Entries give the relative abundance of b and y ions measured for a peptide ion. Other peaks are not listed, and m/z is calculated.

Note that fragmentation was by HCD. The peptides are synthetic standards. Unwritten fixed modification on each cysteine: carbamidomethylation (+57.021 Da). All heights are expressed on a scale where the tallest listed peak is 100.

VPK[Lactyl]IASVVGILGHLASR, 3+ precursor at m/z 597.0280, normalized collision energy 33
	mz: 175.119, int: 20 = y1
	mz: 197.128, int: 15 = b2
	mz: 262.151, int: 6 = y2
	mz: 292.169, int: 23 = y5^2+
	mz: 320.680, int: 20 = y6^2+
	mz: 333.188, int: 20 = y3
	mz: 377.222, int: 20 = y7^2+
	mz: 384.237, int: 4 = b7^2+
	mz: 397.245, int: 36 = b3
	mz: 433.764, int: 7 = y8^2+
	mz: 433.771, int: 7 = b8^2+
	mz: 446.272, int: 26 = y4
	mz: 462.275, int: 16 = y9^2+
	mz: 462.282, int: 16 = b9^2+
	mz: 510.329, int: 11 = b4
	mz: 511.809, int: 12 = y10^2+
	mz: 581.366, int: 7 = b5
	mz: 583.331, int: 25 = y5
	mz: 604.859, int: 7 = y12^2+
	mz: 640.353, int: 100 = y6
	mz: 668.398, int: 16 = b6
	mz: 696.920, int: 12 = y14^2+
	mz: 753.437, int: 68 = y7
	mz: 767.466, int: 17 = b7
	mz: 796.978, int: 8 = y15^2+
	mz: 845.504, int: 6 = y16^2+
	mz: 866.521, int: 14 = y8
	mz: 866.535, int: 14 = b8
	mz: 923.542, int: 80 = y9
	mz: 923.556, int: 80 = b9
	mz: 1022.611, int: 28 = y10
	mz: 1036.640, int: 3 = b10
	mz: 1208.711, int: 8 = y12
	mz: 1279.748, int: 10 = y13
	mz: 1392.832, int: 4 = y14

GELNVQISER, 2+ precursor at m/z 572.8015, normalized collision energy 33
	mz: 175.119, int: 29 = y1
	mz: 187.071, int: 34 = b2
	mz: 300.155, int: 13 = b3
	mz: 304.162, int: 5 = y2
	mz: 391.194, int: 40 = y3
	mz: 414.198, int: 4 = b4
	mz: 479.769, int: 2 = y8^2+
	mz: 504.278, int: 47 = y4
	mz: 513.267, int: 7 = b5
	mz: 632.336, int: 100 = y5
	mz: 731.405, int: 54 = y6
	mz: 845.448, int: 72 = y7
	mz: 958.532, int: 26 = y8

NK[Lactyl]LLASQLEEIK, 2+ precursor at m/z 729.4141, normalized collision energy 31
	mz: 147.113, int: 33 = y1
	mz: 260.197, int: 17 = y2
	mz: 315.166, int: 100 = b2
	mz: 350.205, int: 1 = b6^2+
	mz: 389.239, int: 4 = y3
	mz: 428.250, int: 37 = b3
	mz: 518.282, int: 13 = y4
	mz: 535.298, int: 2 = b9^2+
	mz: 541.334, int: 6 = b4
	mz: 572.335, int: 3 = y10^2+
	mz: 612.372, int: 2 = b5
	mz: 631.366, int: 3 = y5
	mz: 699.404, int: 1 = b6
	mz: 759.425, int: 6 = y6
	mz: 827.462, int: 1 = b7
	mz: 846.457, int: 18 = y7
	mz: 917.494, int: 34 = y8
	mz: 940.546, int: 1 = b8
	mz: 1030.578, int: 37 = y9
	mz: 1143.662, int: 35 = y10
	mz: 1311.715, int: 2 = b11

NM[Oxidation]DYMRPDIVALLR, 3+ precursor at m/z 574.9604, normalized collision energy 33
	mz: 175.119, int: 28 = y1
	mz: 262.086, int: 11 = b2
	mz: 288.203, int: 9 = y2
	mz: 377.113, int: 3 = b3
	mz: 401.287, int: 16 = y3
	mz: 448.782, int: 2 = y8^2+
	mz: 472.324, int: 47 = y4
	mz: 520.202, int: 4 = b8^2+
	mz: 526.832, int: 22 = y9^2+
	mz: 571.393, int: 22 = y5
	mz: 592.353, int: 48 = y10^2+
	mz: 673.884, int: 92 = y11^2+
	mz: 684.477, int: 19 = y6
	mz: 731.398, int: 100 = y12^2+
	mz: 799.504, int: 3 = y7
	mz: 804.915, int: 6 = y13^2+
	mz: 896.556, int: 28 = y8
	mz: 1039.397, int: 2 = b8

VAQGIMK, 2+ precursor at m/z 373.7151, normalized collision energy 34
	mz: 147.113, int: 100 = y1
	mz: 171.113, int: 11 = b2
	mz: 278.153, int: 47 = y2
	mz: 448.259, int: 91 = y4

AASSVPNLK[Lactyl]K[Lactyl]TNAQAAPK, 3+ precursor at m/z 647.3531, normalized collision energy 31
	mz: 143.081, int: 84 = b2
	mz: 147.113, int: 54 = y1
	mz: 230.114, int: 11 = b3
	mz: 244.166, int: 100 = y2
	mz: 315.203, int: 20 = y3
	mz: 317.146, int: 6 = b4
	mz: 386.240, int: 2 = y4
	mz: 416.214, int: 19 = b5
	mz: 585.336, int: 22 = y6
	mz: 600.833, int: 2 = y10^2+
	mz: 699.378, int: 39 = y7
	mz: 714.396, int: 4 = y12^2+
	mz: 762.923, int: 85 = y13^2+
	mz: 800.426, int: 52 = y8
	mz: 812.457, int: 7 = y14^2+
	mz: 848.947, int: 9 = b16^2+
	mz: 899.489, int: 5 = y16^2+
	mz: 1000.542, int: 39 = y9
	mz: 1200.658, int: 6 = y10
	mz: 1313.742, int: 12 = y11
	mz: 1427.785, int: 7 = y12
	mz: 1524.838, int: 3 = y13

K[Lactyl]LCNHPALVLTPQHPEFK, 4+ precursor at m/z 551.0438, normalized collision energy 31
	mz: 147.113, int: 86 = y1
	mz: 294.181, int: 84 = y2
	mz: 314.207, int: 57 = b2
	mz: 336.176, int: 2 = b8^3+
	mz: 369.199, int: 1 = b9^3+
	mz: 411.700, int: 21 = b6^2+
	mz: 423.224, int: 22 = y3
	mz: 441.727, int: 25 = y7^2+
	mz: 492.251, int: 25 = y8^2+
	mz: 492.945, int: 16 = y13^3+
	mz: 520.277, int: 55 = y4
	mz: 553.295, int: 2 = b9^2+
	mz: 654.869, int: 1 = y11^2+
	mz: 657.336, int: 24 = y5
	mz: 667.684, int: 1 = y17^3+
	mz: 690.388, int: 9 = y12^2+
	mz: 738.914, int: 1 = y13^2+
	mz: 785.394, int: 18 = y6
	mz: 807.444, int: 10 = y14^2+
	mz: 864.465, int: 10 = y15^2+
	mz: 882.447, int: 100 = y7
	mz: 889.972, int: 2 = b15^2+
	mz: 983.495, int: 12 = y8
	mz: 1006.514, int: 4 = b8
	mz: 1096.579, int: 10 = y9
	mz: 1308.731, int: 3 = y11
	mz: 1379.768, int: 2 = y12